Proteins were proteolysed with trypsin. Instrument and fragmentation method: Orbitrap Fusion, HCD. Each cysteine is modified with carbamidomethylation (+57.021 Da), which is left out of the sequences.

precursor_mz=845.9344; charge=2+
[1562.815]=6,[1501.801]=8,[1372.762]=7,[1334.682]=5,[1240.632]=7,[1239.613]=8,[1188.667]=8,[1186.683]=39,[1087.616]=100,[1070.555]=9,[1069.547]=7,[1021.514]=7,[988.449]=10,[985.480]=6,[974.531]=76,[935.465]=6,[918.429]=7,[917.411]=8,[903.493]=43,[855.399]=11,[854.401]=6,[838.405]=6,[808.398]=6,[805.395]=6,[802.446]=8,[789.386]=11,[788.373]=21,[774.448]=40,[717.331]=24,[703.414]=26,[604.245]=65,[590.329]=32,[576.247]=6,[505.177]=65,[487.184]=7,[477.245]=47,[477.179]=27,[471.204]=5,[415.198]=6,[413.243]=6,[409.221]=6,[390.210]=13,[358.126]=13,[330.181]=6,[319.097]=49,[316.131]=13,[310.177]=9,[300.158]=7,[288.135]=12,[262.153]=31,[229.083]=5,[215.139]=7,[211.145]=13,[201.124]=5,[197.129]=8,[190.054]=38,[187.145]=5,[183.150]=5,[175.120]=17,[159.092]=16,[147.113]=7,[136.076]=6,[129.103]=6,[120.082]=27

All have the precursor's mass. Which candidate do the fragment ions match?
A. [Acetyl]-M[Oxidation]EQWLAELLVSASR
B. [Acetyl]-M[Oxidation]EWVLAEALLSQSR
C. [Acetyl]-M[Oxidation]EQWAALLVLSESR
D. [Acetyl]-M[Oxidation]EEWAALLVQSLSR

Selected: B, [Acetyl]-M[Oxidation]EWVLAEALLSQSR.

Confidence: 99%
Peak identities:
| m/z | ion |
|---|---|
| 175.12 | y1 |
| 262.15 | y2 |
| 390.21 | y3 |
| 477.25 | y4 |
| 590.33 | y5 |
| 703.41 | y6 |
| 774.45 | y7 |
| 903.49 | y8 |
| 974.53 | y9 |
| 1087.62 | y10 |
| 1186.68 | y11 |
| 1372.76 | y12 |
| 1501.80 | y13 |
| 190.05 | b1 |
| 319.10 | b2 |
| 505.18 | b3 |
| 604.25 | b4 |
| 717.33 | b5 |
| 788.37 | b6 |
| 917.41 | b7 |
| 988.45 | b8 |
| 477.18 | a3 |
| 201.12 | int LS |
| 288.14 | int EW-CO |
| 316.13 | int EW |
| 413.24 | int VLAE |
| 415.20 | int EWV |
| 159.09 | Imm-W |